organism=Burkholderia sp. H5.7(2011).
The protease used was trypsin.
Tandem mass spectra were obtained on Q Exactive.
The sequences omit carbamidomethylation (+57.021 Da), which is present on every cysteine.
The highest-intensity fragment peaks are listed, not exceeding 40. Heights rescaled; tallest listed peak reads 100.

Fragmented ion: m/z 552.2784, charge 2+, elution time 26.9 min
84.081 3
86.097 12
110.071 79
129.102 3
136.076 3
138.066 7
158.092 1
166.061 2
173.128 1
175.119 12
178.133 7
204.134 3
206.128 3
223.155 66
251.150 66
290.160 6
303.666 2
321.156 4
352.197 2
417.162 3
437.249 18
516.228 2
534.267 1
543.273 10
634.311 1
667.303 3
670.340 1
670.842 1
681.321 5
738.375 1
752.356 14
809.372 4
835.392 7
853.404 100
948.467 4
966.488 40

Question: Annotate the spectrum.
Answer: 175.12 = y1; 437.25 = y3; 681.32 = y5; 752.36 = y6; 853.40 = y7; 966.49 = y8; 251.15 = b2; 352.20 = b3; 667.30 = b6; 158.09 = y1-NH3; 321.16 = y2-NH3; 835.39 = y7-H2O; 948.47 = y8-H2O; 534.27 = b5-H2O; 223.16 = a2; 543.27 = precursor-H2O²⁺; 417.16 = int(TAED); 86.10 = L/I immonium; 110.07 = H immonium; 136.08 = Y immonium

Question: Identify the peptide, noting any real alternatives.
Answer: HLTAEDVYR
Chance of being right: 99%

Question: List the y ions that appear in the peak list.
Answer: y1, y3, y5, y6, y7 and y8.